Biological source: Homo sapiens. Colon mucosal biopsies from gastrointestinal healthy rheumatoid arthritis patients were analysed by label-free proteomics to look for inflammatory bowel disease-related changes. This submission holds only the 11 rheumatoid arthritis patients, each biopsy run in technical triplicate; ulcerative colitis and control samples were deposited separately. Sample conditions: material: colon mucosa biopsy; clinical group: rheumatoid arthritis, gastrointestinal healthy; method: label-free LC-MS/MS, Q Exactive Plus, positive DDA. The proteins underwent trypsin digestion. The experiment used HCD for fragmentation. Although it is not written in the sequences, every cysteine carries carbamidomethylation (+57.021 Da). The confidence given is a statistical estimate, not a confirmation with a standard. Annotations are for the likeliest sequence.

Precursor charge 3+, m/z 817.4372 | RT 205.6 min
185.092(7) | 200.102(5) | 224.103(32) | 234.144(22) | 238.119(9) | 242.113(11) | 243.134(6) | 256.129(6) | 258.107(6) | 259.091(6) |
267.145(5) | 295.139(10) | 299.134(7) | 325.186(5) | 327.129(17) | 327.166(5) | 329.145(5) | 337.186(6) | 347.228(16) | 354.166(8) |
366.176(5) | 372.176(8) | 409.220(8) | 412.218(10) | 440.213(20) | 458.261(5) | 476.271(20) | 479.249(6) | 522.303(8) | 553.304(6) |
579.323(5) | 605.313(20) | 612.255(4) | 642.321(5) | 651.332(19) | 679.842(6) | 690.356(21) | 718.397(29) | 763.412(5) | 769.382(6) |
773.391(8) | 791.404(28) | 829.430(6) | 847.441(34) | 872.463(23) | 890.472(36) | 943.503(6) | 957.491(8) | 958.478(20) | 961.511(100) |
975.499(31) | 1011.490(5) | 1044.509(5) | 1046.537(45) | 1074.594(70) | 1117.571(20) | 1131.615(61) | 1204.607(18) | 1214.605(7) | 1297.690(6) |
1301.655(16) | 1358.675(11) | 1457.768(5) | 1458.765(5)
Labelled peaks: 234.144 -> y2; 347.228 -> y3; 476.271 -> y4; 605.313 -> y5; 718.397 -> y6; 847.441 -> y7; 975.499 -> y8; 1046.537 -> y9; 1117.571 -> y10; 1204.607 -> y11; 1301.655 -> y12; 651.332 -> y12++; 1358.675 -> y13; 679.842 -> y13++; 458.261 -> y4-H2O; 829.430 -> y7-H2O; 957.491 -> y8-H2O; 958.478 -> y8-NH3; 479.249 -> y8-H2O++; 642.321 -> y12-H2O++; 327.129 -> b4-NH3; 440.213 -> b5-NH3; 690.356 -> b7-NH3; 791.404 -> b8-NH3; 890.472 -> b9-NH3; 961.511 -> b10-NH3; 1074.594 -> b11-NH3; 1131.615 -> b12-NH3; 1457.768 -> b16-NH3; 185.092 -> internal PS; 200.102 -> internal AQ; 224.103 -> internal GPS-H2O; 238.119 -> internal PSA-H2O; 242.113 -> internal GPS; 243.134 -> internal EL; 256.129 -> internal PSA; 258.107 -> internal QE; 259.091 -> internal EE; 327.166 -> internal PSAA; 329.145 -> internal AQE; 354.166 -> internal ELE-H2O; 372.176 -> internal ELE; 409.220 -> internal HTVA; 1458.765 -> b16-NH3 isotope
Plausible peptides:
- QSGAIIHTVALGPSAAQELEELSK isolated at M+1: tentative
- Q(deam)SGAIIHTVALGPSAAQELEELSK: tentative
The extra dalton could be deamidation or an isotope peak.
Protein's organism: Homo sapiens; Neutral mass: 2449.290 Da (M+1 peak)